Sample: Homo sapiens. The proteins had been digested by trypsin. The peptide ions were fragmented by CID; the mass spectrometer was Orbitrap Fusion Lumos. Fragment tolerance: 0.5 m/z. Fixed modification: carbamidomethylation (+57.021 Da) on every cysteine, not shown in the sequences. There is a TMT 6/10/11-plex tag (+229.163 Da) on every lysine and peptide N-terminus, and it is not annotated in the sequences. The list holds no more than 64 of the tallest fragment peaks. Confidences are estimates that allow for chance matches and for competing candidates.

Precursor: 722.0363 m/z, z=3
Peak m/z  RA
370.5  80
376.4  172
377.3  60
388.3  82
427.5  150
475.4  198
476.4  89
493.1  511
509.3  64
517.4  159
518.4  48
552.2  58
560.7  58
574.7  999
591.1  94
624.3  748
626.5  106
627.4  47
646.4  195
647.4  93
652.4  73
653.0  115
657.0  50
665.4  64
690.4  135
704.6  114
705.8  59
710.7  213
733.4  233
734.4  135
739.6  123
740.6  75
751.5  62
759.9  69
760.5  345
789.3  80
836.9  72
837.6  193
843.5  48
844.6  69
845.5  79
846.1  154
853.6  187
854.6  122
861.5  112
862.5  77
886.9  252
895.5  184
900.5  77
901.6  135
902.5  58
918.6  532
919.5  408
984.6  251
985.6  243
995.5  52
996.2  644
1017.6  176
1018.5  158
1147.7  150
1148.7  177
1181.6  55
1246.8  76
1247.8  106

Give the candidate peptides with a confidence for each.
GPELINMYVGQSEENVR
Estimated confidence: 99%
Competing matches: -

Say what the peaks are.
388.3 y3, 517.4 y4, 646.4 y5, 733.4 y6, 861.5 y7, 918.6 y8, 1017.6 y9, 509.3 y9++, 591.1 y10++, 626.5 b4, 739.6 b5, 853.6 b6, 427.5 b6++, 984.6 b7, 493.1 b7++, 1147.7 b8, 574.7 b8++, 1246.8 b9, 624.3 b9++, 652.4 b10++, 995.5 b16++, 843.5 y7-H2O, 900.5 y8-H2O, 704.6 y12-H2O++, 518.4 y4 isotope, 627.4 b4 isotope, 647.4 y5 isotope, 734.4 y6 isotope, 740.6 b5 isotope, 854.6 b6 isotope, 862.5 y7 isotope

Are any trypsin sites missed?
It has none.

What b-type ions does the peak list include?
b4, b5, b6, b7, b8, b9, b10 and b16.